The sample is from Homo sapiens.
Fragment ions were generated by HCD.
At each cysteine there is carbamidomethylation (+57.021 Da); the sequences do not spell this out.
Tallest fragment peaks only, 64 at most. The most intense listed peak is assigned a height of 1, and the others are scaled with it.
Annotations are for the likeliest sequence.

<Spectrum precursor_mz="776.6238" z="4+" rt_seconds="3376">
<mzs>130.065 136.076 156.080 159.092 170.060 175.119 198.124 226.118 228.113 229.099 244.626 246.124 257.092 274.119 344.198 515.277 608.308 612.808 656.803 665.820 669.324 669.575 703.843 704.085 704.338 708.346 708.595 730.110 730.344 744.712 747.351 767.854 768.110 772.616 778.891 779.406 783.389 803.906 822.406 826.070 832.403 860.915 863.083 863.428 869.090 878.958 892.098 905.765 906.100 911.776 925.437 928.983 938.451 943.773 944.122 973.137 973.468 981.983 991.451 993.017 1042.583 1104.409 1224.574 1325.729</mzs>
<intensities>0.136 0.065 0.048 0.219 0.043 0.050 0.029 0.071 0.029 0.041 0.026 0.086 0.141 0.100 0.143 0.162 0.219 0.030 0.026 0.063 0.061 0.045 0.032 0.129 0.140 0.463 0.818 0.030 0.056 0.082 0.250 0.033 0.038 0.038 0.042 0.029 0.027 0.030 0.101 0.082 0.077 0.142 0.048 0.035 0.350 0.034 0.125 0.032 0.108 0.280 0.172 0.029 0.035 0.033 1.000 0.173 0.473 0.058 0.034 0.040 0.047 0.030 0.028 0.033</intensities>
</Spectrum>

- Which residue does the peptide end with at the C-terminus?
  Arginine, symbol R.

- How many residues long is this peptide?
  26 residues.

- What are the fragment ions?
  y1 +R at 175.119 | y5^2+ at 344.198 | y8^2+ +LND at 515.277 | y10^2+ +AD at 608.308 | y11^2+ +D at 665.820 | y12^2+ +Y at 747.351 | y13^2+ +I at 803.906 | y14^2+ +G at 832.403 | y15^2+ +G at 860.915 | y16^2+ +E at 925.437 | y17^2+ +I at 981.983 | y19^3+ +RI at 744.712 | y21^3+ +ED at 826.070 | y22^3+ +E at 869.090 | y23^3+ +Q at 911.776 | y24^3+ +P at 944.122 | y24^4+ at 708.346 | y25^3+ +S at 973.137 | b2 +WS at 274.119 | y17-NH3^2+ at 973.468 | a2 at 246.124 | internal PQ-CO at 198.124 | internal PQ at 226.118 | Imm-Y at 136.076 | Imm-W at 159.092 | y24^4+ 13C at 708.595

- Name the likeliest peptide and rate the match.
  WSPQEEDRIIEGGIYDADLNDERVQR (very strong)